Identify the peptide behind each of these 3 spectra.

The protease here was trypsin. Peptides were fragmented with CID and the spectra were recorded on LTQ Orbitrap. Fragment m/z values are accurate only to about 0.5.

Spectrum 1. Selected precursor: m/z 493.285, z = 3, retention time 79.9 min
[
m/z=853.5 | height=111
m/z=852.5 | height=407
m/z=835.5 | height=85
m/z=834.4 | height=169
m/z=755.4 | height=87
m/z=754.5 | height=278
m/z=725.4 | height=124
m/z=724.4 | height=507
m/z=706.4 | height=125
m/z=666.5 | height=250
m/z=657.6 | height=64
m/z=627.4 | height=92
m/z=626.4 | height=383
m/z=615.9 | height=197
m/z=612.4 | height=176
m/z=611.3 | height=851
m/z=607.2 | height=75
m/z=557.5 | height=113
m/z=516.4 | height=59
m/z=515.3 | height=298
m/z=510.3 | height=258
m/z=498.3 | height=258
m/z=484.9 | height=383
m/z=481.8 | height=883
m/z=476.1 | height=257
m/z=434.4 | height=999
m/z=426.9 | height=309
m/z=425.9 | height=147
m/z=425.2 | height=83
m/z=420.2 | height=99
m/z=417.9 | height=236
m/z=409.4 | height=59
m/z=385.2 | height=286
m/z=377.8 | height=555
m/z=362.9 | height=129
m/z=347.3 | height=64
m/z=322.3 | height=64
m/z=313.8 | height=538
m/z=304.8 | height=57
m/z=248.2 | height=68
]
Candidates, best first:
1. RLN[Deamidated]LQQLTYVTK [very high]
Explained peaks: y2 (248.2) | y3 (347.3) | y4 (510.3) | y5 (611.3) | y6 (724.4) | y6(2+) (362.9) | y7 (852.5) | y7(2+) (426.9) | b3 (385.2) | b4 (498.3) | b5 (626.4) | b5(2+) (313.8) | b6 (754.5) | b6(2+) (377.8) | b7(2+) (434.4) | b8(2+) (484.9) | b10(2+) (615.9) | b11(2+) (666.5) | y6-H2O (706.4) | y7-H2O(2+) (417.9) | b7-H2O(2+) (425.2) | b9-H2O(2+) (557.5) | b11-H2O(2+) (657.6) | y5+i (612.4) | b5+i (627.4) | y6+i (725.4) | b6+i (755.4) | y7+i (853.5)

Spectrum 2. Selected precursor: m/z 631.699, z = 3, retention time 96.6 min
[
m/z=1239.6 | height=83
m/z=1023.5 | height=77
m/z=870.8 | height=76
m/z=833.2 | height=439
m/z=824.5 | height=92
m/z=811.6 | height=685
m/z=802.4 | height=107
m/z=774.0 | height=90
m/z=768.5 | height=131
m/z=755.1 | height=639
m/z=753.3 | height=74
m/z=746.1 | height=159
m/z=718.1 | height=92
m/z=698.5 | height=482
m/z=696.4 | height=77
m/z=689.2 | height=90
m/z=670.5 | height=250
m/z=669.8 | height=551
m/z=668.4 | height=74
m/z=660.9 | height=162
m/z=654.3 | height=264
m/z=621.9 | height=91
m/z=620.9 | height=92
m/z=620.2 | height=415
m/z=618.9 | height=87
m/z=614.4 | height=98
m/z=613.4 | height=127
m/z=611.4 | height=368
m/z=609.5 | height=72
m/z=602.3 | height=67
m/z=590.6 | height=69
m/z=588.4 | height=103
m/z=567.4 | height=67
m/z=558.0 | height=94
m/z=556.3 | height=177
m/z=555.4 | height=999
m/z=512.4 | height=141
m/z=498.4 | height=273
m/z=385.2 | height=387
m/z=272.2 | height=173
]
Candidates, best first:
1. N[Deamidated]LETVRPIVSEVGLLPR [high]
Explained peaks: y2 (272.2) | y3 (385.2) | y4 (498.4) | y5 (555.4) | y6 (654.3) | y8 (870.8) | y11(2+) (590.6) | y12(2+) (668.4) | y13(2+) (718.1) | y14(2+) (768.5) | y15(2+) (833.2) | b9 (1023.5) | b9(2+) (512.4) | b11 (1239.6) | b11(2+) (620.2) | b12(2+) (669.8) | b13(2+) (698.5) | b14(2+) (755.1) | b6-H2O (696.4) | b11-H2O(2+) (611.4) | b12-H2O(2+) (660.9) | b14-H2O(2+) (746.1) | b15(2+) or b7 (811.6) | y5+i (556.3)

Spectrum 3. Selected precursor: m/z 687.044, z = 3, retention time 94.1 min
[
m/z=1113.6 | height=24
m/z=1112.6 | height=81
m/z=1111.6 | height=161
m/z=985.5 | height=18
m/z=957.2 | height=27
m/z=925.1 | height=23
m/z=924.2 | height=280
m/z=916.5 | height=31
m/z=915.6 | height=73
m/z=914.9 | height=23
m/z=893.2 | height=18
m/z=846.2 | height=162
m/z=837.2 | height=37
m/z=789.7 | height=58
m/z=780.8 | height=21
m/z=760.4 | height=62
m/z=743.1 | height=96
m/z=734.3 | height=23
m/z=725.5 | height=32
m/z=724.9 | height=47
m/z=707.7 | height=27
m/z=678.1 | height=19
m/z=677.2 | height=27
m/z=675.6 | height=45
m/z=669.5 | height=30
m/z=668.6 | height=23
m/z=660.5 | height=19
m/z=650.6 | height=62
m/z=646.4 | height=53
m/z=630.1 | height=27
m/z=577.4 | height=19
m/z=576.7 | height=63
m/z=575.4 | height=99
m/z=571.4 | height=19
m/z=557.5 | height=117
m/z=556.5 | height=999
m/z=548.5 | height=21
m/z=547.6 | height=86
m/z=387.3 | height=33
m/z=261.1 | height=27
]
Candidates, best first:
1. VLGVLEGIQKN[Deamidated]FNAAQTGAK [high]
Explained peaks: y6 (575.4) | y7 (646.4) | y8 (760.4) | y14(2+) (724.9) | y15(2+) (789.7) | y16(2+) (846.2) | y18(2+) (924.2) | b7 (668.6) | b13(2+) (707.7) | b14(2+) (743.1) | b19(2+) (957.2)